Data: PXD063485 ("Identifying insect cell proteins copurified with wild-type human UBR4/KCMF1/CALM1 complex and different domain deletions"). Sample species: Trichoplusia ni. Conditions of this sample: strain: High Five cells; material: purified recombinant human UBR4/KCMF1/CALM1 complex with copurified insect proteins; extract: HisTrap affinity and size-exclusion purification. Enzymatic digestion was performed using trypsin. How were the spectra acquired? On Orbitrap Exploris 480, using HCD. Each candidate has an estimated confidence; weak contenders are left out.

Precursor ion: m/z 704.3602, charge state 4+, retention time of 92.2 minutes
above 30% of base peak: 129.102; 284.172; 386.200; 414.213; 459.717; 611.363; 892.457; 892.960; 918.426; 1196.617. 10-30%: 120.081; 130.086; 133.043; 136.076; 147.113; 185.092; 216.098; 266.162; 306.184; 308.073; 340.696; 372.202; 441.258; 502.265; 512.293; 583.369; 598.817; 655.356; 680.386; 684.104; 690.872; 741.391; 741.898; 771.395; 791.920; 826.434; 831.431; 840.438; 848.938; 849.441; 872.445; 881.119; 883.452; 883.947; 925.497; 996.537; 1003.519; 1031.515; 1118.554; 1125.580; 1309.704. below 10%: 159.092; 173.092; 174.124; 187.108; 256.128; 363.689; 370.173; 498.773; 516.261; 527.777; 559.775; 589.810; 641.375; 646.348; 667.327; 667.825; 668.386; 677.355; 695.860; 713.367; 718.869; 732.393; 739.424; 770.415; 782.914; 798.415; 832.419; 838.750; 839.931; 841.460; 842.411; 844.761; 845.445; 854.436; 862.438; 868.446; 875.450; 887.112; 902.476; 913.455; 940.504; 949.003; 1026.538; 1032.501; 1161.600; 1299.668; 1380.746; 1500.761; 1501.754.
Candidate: [Carbamidomethyl]-VQRAVC[Carbamidomethyl]M[Oxidation]LSNTTAIAEAWARLDHK
Confidence: 70%
Close rivals: anything else (30%)
Neutral mass: 2813.412 Da
Peak identities: 129.102 [a1] | 130.086 [y1-NH3] | 133.043 [imm(C(cam))] | 147.113 [y1] | 159.092 [imm(W)] | 173.092 [int TA] | 216.098 [int NT] | 266.162 [y2-H2O] | 284.172 [y2] | 306.184 [b5²⁺] | 308.073 [int C[Carbamidomethyl]M[Oxidation]] | 386.200 [b6²⁺] | 441.258 [b3] | 459.717 [b7²⁺] | 498.773 [y8²⁺] | 512.293 [b4] | 516.261 [b8²⁺] | 559.775 [b9²⁺] | 583.369 [a5] | 589.810 [y10-H2O²⁺] | 598.817 [y10²⁺] | 611.363 [b5] | 646.348 [y11-H2O²⁺] | 655.356 [y11²⁺] | 667.327 [b11²⁺] | 667.825 [b11²⁺ iso1] | 668.386 [y5] | 690.872 [y12²⁺] | 732.393 [y13-H2O²⁺] | 739.424 [y6] | 741.391 [y13²⁺] | 741.898 [y13²⁺ iso1] | 771.395 [b6] | 782.914 [y14-H2O²⁺] | 791.920 [y14²⁺] | 839.931 [y15-H2O²⁺] | 840.438 [y15-NH3²⁺] | 848.938 [y15²⁺] | 849.441 [y15²⁺ iso1] | 854.436 [b7-CH4SO] | 883.452 [y16-H2O²⁺] | 883.947 [y16-NH3²⁺] | 892.457 [y16²⁺] | 892.960 [y16²⁺ iso1] | 918.426 [b7] | 925.497 [y7] | 949.003 [y17²⁺] | 996.537 [y8] | 1003.519 [a8] | 1031.515 [b8] | 1118.554 [b9] | 1125.580 [y9] | 1196.617 [y10] | 1309.704 [y11] | 1380.746 [y12]